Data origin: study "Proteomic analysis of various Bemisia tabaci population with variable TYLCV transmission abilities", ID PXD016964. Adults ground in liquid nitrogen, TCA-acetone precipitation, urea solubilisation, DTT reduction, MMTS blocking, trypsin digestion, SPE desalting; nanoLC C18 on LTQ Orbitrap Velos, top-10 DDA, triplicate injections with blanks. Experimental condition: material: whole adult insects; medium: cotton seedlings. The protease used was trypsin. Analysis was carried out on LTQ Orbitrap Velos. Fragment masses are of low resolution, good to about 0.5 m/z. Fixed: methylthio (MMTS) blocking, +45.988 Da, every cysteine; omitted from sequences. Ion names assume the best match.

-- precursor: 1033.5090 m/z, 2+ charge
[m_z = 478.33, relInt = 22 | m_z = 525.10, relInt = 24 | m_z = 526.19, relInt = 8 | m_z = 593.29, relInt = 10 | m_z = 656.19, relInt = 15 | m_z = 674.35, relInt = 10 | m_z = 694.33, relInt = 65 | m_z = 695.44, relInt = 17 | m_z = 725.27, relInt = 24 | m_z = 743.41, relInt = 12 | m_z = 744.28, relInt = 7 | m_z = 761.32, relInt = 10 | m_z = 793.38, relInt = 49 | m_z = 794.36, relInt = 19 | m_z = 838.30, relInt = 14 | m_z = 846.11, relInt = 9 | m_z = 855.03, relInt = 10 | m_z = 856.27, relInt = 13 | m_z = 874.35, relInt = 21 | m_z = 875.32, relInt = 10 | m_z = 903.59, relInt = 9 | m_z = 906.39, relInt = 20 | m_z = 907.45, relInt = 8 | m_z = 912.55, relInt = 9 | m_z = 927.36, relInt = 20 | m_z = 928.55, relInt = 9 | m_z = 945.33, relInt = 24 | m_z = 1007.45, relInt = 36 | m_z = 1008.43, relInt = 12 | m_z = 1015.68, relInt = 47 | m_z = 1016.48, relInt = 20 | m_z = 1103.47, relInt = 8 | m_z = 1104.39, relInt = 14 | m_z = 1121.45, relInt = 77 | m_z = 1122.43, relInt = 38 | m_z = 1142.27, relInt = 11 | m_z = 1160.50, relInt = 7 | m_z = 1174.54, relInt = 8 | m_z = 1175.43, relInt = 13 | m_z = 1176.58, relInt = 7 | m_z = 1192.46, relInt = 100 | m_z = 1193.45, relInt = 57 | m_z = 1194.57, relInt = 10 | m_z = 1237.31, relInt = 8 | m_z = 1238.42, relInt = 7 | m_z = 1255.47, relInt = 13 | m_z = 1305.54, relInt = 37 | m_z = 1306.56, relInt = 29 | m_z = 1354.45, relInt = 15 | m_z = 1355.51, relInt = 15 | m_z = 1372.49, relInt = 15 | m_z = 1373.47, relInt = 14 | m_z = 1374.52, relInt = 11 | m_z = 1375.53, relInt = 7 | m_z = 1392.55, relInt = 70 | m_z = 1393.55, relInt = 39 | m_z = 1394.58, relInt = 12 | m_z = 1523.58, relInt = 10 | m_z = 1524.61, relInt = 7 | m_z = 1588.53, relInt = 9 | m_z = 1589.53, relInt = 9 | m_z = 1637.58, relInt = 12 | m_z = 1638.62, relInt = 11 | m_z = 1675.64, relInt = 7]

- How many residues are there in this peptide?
  Its length is 20 residues.

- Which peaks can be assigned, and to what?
  478.33 y4, 525.10 b6-H2O, 526.19 b6-H2O M+1, 593.29 y5, 656.19 b7-H2O, 674.35 b7, 694.33 y6, 695.44 y6 M+1, 761.32 b8, 793.38 y7, 794.36 y7 M+1, 855.03 y17²⁺, 856.27 b9-H2O, 874.35 b9, 875.32 b9 M+1, 906.39 y8, 907.45 y8 M+1, 912.55 y18²⁺, 927.36 b10-H2O, 928.55 b10-H2O M+1, 945.33 b10, 1007.45 y9, 1008.43 y9 M+1, 1103.47 y10-H2O, 1104.39 y10-NH3, 1121.45 y10, 1122.43 y10 M+1, 1142.27 b12-H2O, 1160.50 b12, 1174.54 y11-H2O, 1175.43 y11-NH3, 1176.58 y11-NH3 M+1, 1192.46 y11, 1193.45 y11 M+1, 1255.47 b13-H2O, 1305.54 y12, 1306.56 y12 M+1, 1354.45 b14-H2O, 1355.51 b14-NH3, 1372.49 b14, 1373.47 b14 M+1, 1392.55 y13, 1393.55 y13 M+1, 1523.58 y14, 1524.61 y14 M+1, 1588.53 b16, 1589.53 b16 M+1, 1637.58 y16, 1638.62 y16 M+1, 1675.64 b17

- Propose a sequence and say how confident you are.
  EIDAGGMSLANTIVTDSPFK
How sure: 99%

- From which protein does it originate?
  Inorganic pyrophosphatase (BEMITA_LOCUS9776, A0A9P0CAM6), residues 189 to 208.